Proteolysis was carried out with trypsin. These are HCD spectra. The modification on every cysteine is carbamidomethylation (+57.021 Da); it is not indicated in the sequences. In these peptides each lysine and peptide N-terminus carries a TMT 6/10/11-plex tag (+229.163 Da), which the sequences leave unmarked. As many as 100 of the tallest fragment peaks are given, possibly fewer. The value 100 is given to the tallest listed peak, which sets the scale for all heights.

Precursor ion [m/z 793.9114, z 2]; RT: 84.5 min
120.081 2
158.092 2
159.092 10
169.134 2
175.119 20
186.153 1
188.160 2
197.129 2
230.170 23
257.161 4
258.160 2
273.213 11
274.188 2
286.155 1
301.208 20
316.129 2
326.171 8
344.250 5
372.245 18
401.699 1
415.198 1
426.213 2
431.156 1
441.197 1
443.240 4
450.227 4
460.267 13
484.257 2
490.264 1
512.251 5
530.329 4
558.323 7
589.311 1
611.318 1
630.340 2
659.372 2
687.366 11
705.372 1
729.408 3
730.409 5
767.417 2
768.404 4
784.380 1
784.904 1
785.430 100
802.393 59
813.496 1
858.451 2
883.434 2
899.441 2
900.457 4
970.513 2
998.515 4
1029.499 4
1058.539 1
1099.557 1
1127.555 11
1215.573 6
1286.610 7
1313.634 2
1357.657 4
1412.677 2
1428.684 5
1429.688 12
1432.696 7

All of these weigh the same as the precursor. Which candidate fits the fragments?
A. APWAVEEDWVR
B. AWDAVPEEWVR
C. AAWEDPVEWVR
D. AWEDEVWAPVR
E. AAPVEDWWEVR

Pick C, AAWEDPVEWVR.

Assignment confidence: 99%
Interpreted peaks: 785.430: y6, 802.393: b5, 230.170: intact tag, 301.208: b1, 175.119: y1, 372.245: b2, 460.267: y3, 1127.555: b8, 273.213: a1, 687.366: b4, 159.092: imm. W, 326.171: internal PVE, 558.323: b3, 1286.610: y10, 1215.573: y9, 344.250: a2, 512.251: internal PVEW, 900.457: y7, 257.161: y2-NH3, 768.404: y6-NH3, 998.515: b7, 530.329: a3, 1029.499: y8, 443.240: y3-NH3, 197.129: internal PV, 169.134: internal PV-CO, 258.160: internal WV-CO, 659.372: a4, 767.417: y6-H2O, 970.513: a7, 899.441: b6, 316.129: internal WE, 883.434: y7-NH3, 274.188: y2, 158.092: y1-NH3, 1313.634: b9, 1099.557: a8, 286.155: internal WV, 611.318: internal PVEWV, 784.380: b5-H2O, 589.311: y4, 415.198: internal VEW, 784.904: precursor-H2O++, 431.156: internal WED, 441.197: internal EDPV